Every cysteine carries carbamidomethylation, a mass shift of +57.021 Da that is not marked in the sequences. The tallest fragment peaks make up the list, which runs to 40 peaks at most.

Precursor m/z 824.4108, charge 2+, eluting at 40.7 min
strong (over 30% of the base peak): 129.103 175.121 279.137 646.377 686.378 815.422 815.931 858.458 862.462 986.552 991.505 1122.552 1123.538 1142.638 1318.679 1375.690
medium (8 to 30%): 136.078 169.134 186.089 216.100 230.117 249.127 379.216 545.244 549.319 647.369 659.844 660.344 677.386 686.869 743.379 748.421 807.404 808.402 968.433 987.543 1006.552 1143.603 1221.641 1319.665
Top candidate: SGQGPVMENAQGLGFR (99%)
Molecular formula: C69H110N22O23S
Monoisotopic mass: 1646.7835 Da
Mass error: +14.3 ppm
Backbone bonds with an ion: 11 of 15
Taxon: Homo sapiens
Termini: one end was not made by the enzyme
Order not shown by the fragments: S1-Q3, G12-L13, G14-F15
Explained peaks: y1+ 175.121; y3+ 379.216; y5+ 549.319; y12++ 659.844; y6-NH3+ 660.344; y6+ 677.386; y14-H2O++ 743.379; y7+ 748.421; precursor-H2O++ 815.422; precursor-H2O++ M+1 815.931; y8+ 862.462; y9+ 991.505; y10+ 1122.552; y11+ 1221.641; y12+ 1318.679; y13+ 1375.690

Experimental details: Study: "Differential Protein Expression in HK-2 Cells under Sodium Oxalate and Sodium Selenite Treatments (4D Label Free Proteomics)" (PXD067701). Sample source (organism): Homo sapiens. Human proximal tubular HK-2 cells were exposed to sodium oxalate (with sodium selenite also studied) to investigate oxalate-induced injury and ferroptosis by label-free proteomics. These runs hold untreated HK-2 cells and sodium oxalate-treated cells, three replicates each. The proteins underwent trypsin digestion. Data were collected with HCD fragmentation on Q Exactive.